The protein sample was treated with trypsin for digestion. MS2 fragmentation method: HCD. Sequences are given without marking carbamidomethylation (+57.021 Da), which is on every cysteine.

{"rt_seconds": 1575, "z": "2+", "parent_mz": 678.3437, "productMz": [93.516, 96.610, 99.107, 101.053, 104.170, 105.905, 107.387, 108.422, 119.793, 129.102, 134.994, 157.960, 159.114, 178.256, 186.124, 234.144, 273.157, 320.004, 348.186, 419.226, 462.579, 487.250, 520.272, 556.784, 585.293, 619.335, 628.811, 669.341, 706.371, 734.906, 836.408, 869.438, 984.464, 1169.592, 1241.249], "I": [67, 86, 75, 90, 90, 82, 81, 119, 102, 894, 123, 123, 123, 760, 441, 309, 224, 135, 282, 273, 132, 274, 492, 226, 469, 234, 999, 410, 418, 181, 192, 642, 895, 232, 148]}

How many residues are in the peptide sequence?
Residue count: 13.

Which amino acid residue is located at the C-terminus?
Lysine, i.e. K.

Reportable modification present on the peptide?
None to report.

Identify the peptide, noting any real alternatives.
VSGKDYSVTANSK - 99%

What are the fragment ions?
129.102 y1-H2O
159.114 a2
186.124 GK internal
234.144 y2
273.157 SGK internal
348.186 y3
419.226 y4
487.250 b5
520.272 y5
556.784 y10^2
585.293 y11^2
619.335 y6
628.811 y12^2
669.341 parent-H2O^2
706.371 y7
836.408 b8
869.438 y8
984.464 y9
1169.592 y11

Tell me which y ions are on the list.
y2, y3, y4, y5, y6, y7, y8, y9, y10, y11 and y12.